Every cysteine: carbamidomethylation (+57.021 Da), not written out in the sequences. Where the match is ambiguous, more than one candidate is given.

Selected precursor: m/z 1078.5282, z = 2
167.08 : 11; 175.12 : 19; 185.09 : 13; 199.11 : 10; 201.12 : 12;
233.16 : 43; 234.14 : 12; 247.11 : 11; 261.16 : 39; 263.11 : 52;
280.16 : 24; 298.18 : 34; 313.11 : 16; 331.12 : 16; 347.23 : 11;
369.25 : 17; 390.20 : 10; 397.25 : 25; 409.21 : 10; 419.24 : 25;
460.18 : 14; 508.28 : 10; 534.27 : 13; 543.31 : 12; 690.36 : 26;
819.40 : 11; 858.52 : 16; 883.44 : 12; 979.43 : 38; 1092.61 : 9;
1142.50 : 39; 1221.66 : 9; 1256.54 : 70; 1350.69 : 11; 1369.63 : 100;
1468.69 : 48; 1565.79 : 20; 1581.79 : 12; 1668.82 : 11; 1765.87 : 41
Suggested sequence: DNTFLSQEESFGPIMIISK, probability 90%
Mods: none; Molecular formula: C96H150N22O32S; Calculated monoisotopic mass: 2155.0507 Da; Share of listed intensity explained: 14%; Backbone bonds with an ion: 8 of 18; Precursor neutral mass: 2155.042 Da
Peak assignments:
167.08 : 11 n/a; 175.12 : 19 n/a; 185.09 : 13 n/a; 199.11 : 10 n/a; 201.12 : 12 n/a;
233.16 : 43 n/a; 234.14 : 12 y2; 247.11 : 11 n/a; 261.16 : 39 n/a; 263.11 : 52 n/a;
280.16 : 24 n/a; 298.18 : 34 n/a; 313.11 : 16 b3-H2O; 331.12 : 16 b3; 347.23 : 11 y3;
369.25 : 17 n/a; 390.20 : 10 n/a; 397.25 : 25 n/a; 409.21 : 10 n/a; 419.24 : 25 n/a;
460.18 : 14 b4-H2O; 508.28 : 10 n/a; 534.27 : 13 n/a; 543.31 : 12 n/a; 690.36 : 26 n/a;
819.40 : 11 n/a; 858.52 : 16 y8; 883.44 : 12 n/a; 979.43 : 38 n/a; 1092.61 : 9 y10;
1142.50 : 39 n/a; 1221.66 : 9 y11; 1256.54 : 70 n/a; 1350.69 : 11 y12; 1369.63 : 100 n/a;
1468.69 : 48 n/a; 1565.79 : 20 y14; 1581.79 : 12 n/a; 1668.82 : 11 n/a; 1765.87 : 41 n/a
Apparently also in the isolation window: FLEPSLVLNYCEGVDMLR/2 at m/z 1078.03, with y1 175.12, b2 261.16, b3 390.20, y3 419.24, y4 534.27, y6 690.36, y7 819.40, y8 979.43, y9 1142.50, y10 1256.54, y11 1369.63, y12 1468.69, y13 1581.79, y14 1668.82, y15 1765.87

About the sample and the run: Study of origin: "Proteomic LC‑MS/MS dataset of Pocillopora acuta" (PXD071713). Source organism: Pocillopora acuta. The protease here was trypsin. Fragmentation by HCD; spectra measured on Q Exactive HF.